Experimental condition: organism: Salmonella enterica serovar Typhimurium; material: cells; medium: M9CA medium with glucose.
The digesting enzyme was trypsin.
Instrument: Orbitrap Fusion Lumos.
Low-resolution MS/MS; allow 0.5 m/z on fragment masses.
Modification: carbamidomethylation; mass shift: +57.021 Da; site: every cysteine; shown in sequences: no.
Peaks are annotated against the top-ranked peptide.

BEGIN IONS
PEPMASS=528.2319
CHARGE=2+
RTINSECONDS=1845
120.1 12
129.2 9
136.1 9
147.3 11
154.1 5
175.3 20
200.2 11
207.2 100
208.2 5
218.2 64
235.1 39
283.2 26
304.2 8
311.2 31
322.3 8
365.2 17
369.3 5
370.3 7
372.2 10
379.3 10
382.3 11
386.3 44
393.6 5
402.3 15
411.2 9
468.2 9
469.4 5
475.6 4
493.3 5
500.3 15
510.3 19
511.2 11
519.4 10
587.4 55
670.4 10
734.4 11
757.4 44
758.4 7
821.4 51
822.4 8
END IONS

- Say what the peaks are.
  y1 +R: 175.3
y3 +PN: 386.3
y4 +N: 500.3
y5 +S: 587.4
y6 +M[Oxidation]: 734.4
y7 +S: 821.4
y7^2: 411.2
b2 +SF: 235.1
b3 +S: 322.3
b6 +M[Oxidation]SN: 670.4
y3-NH3: 369.3
y7-H2O^2: 402.3
b3-H2O: 304.2
a2: 207.2
precursor-H2O^2: 519.4
immonium F: 120.1
y7 isotope: 822.4

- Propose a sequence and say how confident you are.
  SFSM[Oxidation]SNPNR 99%

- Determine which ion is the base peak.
  Identity of m/z 207.2: a2 - the first 2 residues (SF), charge 1+, minus CO.

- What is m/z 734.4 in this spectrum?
  The ion y6 accounts for m/z 734.4: the last 6 residues (MSNPNR), charge 1+.

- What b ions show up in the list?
  b2, b3 and b6.

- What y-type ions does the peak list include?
  y1, y3, y4, y5, y6 and y7.